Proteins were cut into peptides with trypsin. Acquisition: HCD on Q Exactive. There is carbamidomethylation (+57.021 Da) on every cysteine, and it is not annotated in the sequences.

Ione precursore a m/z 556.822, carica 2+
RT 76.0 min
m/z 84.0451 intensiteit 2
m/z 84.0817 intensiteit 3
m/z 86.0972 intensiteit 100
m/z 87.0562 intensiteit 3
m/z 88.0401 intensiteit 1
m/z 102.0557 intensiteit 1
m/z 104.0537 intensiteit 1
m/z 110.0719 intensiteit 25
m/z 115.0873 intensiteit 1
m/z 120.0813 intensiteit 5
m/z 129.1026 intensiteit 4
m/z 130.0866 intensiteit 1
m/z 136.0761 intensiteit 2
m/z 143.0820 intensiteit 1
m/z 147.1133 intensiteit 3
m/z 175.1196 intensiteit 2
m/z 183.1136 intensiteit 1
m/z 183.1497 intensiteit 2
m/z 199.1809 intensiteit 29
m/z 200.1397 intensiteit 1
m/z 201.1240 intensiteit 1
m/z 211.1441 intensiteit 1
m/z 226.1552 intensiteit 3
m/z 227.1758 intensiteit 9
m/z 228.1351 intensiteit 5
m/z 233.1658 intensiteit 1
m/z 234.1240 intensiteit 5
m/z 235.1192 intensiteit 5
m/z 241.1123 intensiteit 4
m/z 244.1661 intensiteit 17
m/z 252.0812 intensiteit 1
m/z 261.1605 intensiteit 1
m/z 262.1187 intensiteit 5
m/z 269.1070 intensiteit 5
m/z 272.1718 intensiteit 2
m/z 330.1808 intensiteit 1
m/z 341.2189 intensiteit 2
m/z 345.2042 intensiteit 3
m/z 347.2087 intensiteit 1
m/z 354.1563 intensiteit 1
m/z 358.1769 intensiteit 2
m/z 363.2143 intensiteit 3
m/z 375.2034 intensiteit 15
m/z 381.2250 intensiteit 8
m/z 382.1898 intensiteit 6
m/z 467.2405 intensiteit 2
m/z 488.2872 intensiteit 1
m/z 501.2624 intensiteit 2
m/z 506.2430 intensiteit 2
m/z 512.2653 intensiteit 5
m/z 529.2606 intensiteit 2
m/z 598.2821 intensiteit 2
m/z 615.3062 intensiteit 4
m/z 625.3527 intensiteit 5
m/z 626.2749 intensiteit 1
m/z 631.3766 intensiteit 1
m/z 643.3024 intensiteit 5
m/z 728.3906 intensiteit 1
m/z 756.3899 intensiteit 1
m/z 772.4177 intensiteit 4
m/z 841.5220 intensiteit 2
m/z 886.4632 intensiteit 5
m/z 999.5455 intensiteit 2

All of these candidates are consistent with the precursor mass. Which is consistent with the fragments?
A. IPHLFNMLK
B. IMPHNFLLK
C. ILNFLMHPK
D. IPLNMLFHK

Best fit: C
b and y ions with a match: 3 for A, 2 for B, 11 for C and 3 for D.

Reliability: secure
Fragment ions:
imm L/I: 86.0972
a2: 199.1809
imm H: 110.0719
y2: 244.1661
LNF internal: 375.2034
b2: 227.1758
y3: 381.2250
LMH internal: 382.1898
MH internal: 269.1070
NF-CO internal: 234.1240
imm F: 120.0813
HP internal: 235.1192
NF internal: 262.1187
y4: 512.2653
y5: 625.3527
y7: 886.4632
LN internal: 228.1351
y1-H2O: 129.1026
MH-CO internal: 241.1123
y6: 772.4177
y3-H2O: 363.2143
y2-H2O: 226.1552
imm K-NH3: 84.0817
y1: 147.1133
imm N: 87.0562
FLMH internal: 529.2606
NFLM internal: 506.2430
b3: 341.2189
y8: 999.5455
y1-NH3: 130.0866
b4: 488.2872
FL internal: 261.1605
FL-CO internal: 233.1658
imm M: 104.0537
LN-CO internal: 200.1397